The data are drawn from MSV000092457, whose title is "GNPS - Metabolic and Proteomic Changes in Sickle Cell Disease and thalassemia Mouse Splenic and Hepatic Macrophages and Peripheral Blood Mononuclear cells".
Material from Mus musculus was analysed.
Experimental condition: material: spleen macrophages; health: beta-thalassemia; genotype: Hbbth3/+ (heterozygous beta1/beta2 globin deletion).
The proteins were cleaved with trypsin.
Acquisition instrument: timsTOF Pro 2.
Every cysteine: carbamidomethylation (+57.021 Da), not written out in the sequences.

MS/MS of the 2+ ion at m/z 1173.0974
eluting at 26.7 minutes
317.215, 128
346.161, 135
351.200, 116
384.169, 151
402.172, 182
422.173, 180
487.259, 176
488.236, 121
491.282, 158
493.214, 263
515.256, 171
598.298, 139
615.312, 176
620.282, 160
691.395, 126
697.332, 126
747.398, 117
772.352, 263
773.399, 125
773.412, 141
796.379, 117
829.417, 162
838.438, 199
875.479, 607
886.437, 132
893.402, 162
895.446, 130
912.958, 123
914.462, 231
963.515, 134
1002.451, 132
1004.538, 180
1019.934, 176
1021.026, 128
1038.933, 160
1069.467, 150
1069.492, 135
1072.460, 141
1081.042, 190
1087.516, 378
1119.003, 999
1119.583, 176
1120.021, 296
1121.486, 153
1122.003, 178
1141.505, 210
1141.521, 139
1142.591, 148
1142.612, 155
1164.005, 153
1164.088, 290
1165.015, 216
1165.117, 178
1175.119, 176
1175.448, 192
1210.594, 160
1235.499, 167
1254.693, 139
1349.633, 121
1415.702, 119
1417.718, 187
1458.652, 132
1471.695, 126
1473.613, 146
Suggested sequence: WTNLGTVGTPM(+15.99)PAQPSTVSSGLK
Conf.: 0.90
Other possibilities: -
Mods: oxidation on M11 | Chemical formula: C102H165N27O34S | Precursor mass error: +3.0 ppm | Share of listed intensity explained: 21% | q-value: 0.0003 | Order taken from the database: W1-N3, G5-G8, P10-Q14, P15-S16, T17-V18, G21-K23
Fragment assignments:
875.479: y9+
1164.088: p-H2O++
402.172: b3+
487.259: a4+
515.256: b4+
829.417: b8+
491.282: y5+
384.169: b3-H2O+
963.515: y20-H2O++
317.215: y3+
1021.026: y21-NH3++
691.395: y7+
1415.702: y14+